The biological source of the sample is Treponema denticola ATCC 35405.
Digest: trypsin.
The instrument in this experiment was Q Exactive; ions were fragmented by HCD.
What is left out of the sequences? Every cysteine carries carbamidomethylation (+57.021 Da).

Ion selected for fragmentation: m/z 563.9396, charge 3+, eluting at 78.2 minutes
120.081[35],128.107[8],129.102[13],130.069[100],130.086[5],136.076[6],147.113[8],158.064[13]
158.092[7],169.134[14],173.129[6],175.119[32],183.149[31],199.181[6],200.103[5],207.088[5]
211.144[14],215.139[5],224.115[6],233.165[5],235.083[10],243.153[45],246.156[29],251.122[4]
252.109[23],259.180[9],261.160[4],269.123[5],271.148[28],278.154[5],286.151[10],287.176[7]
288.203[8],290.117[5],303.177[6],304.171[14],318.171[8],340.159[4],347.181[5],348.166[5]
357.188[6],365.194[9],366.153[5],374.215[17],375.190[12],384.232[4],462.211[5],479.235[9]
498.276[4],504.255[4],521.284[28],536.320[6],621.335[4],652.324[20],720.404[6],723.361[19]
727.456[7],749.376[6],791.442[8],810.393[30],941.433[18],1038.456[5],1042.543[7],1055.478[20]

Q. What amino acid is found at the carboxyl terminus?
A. R (arginine).

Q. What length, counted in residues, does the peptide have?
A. Its length is 14 residues.

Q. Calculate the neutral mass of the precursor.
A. Subtract 1.00728 from the m/z and multiply the result by 3: 1688.797 Da.

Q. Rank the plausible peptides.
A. [Delta:H(2)C(2)]-MIINHNMSAMFAQR, 90%

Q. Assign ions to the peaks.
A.
175.119	y1
303.177	y2
374.215	y3
521.284	y4
652.324	y5
723.361	y6
810.393	y7
941.433	y8
1055.478	y9
158.064	b1
271.148	b2
384.232	b3
498.276	b4
318.171	b5 2+
749.376	b6
375.190	b6 2+
158.092	y1-NH3
286.151	y2-NH3
357.188	y3-NH3
504.255	y4-NH3
462.211	y8-H2O 2+
1038.456	y9-NH3
130.069	a1
243.153	a2
200.103	int. AQ
224.115	int. NH-CO
252.109	int. NH
290.117	int. MSA
365.194	int. INH
366.153	int. NHN
479.235	int. INHN
120.081	imm F

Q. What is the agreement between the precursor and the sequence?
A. The mass error is +1.2 ppm, as the calculated m/z is 563.9389.

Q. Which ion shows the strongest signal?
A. m/z 130.069 is a1: the first residue (M), charge 1+, minus CO.